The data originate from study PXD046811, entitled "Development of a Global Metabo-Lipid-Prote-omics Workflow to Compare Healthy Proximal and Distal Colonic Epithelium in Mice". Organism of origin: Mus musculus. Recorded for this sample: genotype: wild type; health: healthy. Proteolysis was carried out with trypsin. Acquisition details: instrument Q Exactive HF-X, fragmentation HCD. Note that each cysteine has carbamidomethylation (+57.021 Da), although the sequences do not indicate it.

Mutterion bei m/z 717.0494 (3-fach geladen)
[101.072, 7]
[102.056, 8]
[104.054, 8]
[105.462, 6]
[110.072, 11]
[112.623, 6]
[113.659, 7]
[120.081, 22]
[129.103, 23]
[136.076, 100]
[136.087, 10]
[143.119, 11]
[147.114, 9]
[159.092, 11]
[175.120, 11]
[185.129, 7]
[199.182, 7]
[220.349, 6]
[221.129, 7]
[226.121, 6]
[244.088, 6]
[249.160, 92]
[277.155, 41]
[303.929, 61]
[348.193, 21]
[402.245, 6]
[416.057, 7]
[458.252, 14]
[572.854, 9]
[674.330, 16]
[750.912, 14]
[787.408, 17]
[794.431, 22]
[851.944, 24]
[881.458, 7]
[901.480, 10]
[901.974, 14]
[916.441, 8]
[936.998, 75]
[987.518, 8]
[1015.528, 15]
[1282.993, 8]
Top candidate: YLAVDSPFLKEVLSEPWR (99%)
Mods: none
Molecular formula: C102H153N23O28
Error: +0.4 ppm
Share of listed intensity explained: 69%
Species: Mus musculus
Order not fixed by the main ion series: Y1-L2, P7-K10, E11-V12, S14-E15, P16-W17
What each peak is:
[101.072, 7] <?>
[102.056, 8] <immonium E>
[104.054, 8] <?>
[105.462, 6] <?>
[110.072, 11] <?>
[112.623, 6] <?>
[113.659, 7] <?>
[120.081, 22] <immonium F>
[129.103, 23] <?>
[136.076, 100] <immonium Y>
[136.087, 10] <?>
[143.119, 11] <?>
[147.114, 9] <?>
[159.092, 11] <immonium W>
[175.120, 11] <y1+>
[185.129, 7] <int(LA)>
[199.182, 7] <?>
[220.349, 6] <?>
[221.129, 7] <?>
[226.121, 6] <?>
[244.088, 6] <?>
[249.160, 92] <a2+>
[277.155, 41] <b2+>
[303.929, 61] <?>
[348.193, 21] <b3+>
[402.245, 6] <?>
[416.057, 7] <?>
[458.252, 14] <y3+>
[572.854, 9] <?>
[674.330, 16] <y5+>
[750.912, 14] <y12++>
[787.408, 17] <y6+>
[794.431, 22] <y13++>
[851.944, 24] <y14++>
[881.458, 7] <?>
[901.480, 10] <y15++>
[901.974, 14] <y15++ iso1>
[916.441, 8] <?>
[936.998, 75] <y16++>
[987.518, 8] <?>
[1015.528, 15] <y8+>
[1282.993, 8] <?>